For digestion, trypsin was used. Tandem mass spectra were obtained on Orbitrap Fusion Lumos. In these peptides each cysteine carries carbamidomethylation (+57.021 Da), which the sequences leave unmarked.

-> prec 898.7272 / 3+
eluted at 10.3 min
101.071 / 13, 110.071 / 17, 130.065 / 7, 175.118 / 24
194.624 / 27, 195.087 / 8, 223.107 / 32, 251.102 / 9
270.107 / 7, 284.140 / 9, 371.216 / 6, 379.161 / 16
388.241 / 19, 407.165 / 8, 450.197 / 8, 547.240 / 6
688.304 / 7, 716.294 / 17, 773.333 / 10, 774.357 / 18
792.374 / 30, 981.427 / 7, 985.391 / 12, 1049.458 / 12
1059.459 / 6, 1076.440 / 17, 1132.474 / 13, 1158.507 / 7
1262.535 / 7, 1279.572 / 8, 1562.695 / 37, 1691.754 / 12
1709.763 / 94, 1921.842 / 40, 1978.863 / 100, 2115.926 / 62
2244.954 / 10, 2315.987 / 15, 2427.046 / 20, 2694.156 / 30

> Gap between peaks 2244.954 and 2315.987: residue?
The observed gap, 71.033, agrees with the residue mass of alanine (A), 71.037.

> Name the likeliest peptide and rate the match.
SYQAEHGPDFPWSVGEDMSADGRR, probability 99%

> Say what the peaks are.
101.07 [immonium Q] | 110.07 [immonium H] | 175.12 [y1] | 194.62 [y3 2+] | 195.09 [int HG] | 223.11 [a2] | 251.10 [b2] | 270.11 [int GPD] | 284.14 [int PW] | 371.22 [y3-NH3] | 379.16 [b3] | 388.24 [y3] | 407.17 [int HGPD] | 450.20 [b4] | 547.24 [y10 2+] | 688.30 [a6] | 716.29 [b6] | 774.36 [y7-H2O] | 792.37 [y7] | 981.43 [y18-NH3 2+] | 985.39 [b9] | 1049.46 [y19-H2O 2+] | 1076.44 [y10-NH3] | 1132.47 [b10] | 1158.51 [y21 2+] | 1262.54 [y12-NH3] | 1279.57 [y12] | 1562.70 [y14] | 1691.75 [y15-H2O] | 1709.76 [y15] | 1921.84 [y17] | 1978.86 [y18] | 2115.93 [y19] | 2244.95 [y20] | 2315.99 [y21] | 2427.05 [y22-NH3] | 2694.16 [prec]